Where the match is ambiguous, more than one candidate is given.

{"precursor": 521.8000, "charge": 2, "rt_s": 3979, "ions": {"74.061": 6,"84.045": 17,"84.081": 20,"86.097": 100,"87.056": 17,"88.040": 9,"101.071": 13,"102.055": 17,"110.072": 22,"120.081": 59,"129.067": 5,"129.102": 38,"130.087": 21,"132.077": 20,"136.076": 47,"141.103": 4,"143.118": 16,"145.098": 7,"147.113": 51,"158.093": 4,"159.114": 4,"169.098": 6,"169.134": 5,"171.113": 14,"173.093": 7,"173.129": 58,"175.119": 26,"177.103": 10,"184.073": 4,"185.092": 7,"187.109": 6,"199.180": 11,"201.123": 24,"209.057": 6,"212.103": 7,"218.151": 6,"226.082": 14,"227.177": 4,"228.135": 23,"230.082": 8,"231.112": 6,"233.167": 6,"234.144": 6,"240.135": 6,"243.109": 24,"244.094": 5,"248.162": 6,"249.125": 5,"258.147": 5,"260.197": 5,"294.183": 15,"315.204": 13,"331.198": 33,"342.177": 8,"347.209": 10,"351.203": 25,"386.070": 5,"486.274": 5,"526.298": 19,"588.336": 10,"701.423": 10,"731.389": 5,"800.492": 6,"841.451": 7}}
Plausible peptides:
  NQVLGSLPSK: very high, 99%
PTMs: none; Chemical formula: C45H79N13O15; Monoisotopic mass: 1041.5819 Da; Precursor error: +3.4 ppm; Share of listed intensity explained: 41%; Bonds covered: 6 of 9; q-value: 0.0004; Protein's organism: Caenorhabditis elegans; Observed mass: 1041.585 Da; Residues whose order the peaks leave open: N1-Q2, G5-L7
Assigned peaks: Q-NH3 immonium 84.05 | K-NH3 immonium 84.08 | L/I immonium 86.10 | a(1) 87.06 | Q immonium 101.07 | y(1)-H2O 129.10 | y(1)-NH3 130.09 | y(1) 147.11 | b(2)-NH3 226.08 | y(2) 234.14 | int. LGS-H2O 240.14 | b(2) 243.11 | int. LGS 258.15 | y(3) 331.20 | b(3) 342.18 | y(6) 588.34 | y(7) 701.42 | y(8) 800.49

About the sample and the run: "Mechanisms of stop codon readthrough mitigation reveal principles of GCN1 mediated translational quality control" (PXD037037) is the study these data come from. The study's record names Caenorhabditis elegans and Homo sapiens. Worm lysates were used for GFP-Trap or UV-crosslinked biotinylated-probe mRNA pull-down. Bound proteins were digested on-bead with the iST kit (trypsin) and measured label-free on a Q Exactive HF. Proteins were digested with trypsin. The peptide ions were fragmented by HCD; the mass spectrometer was Q Exactive HF.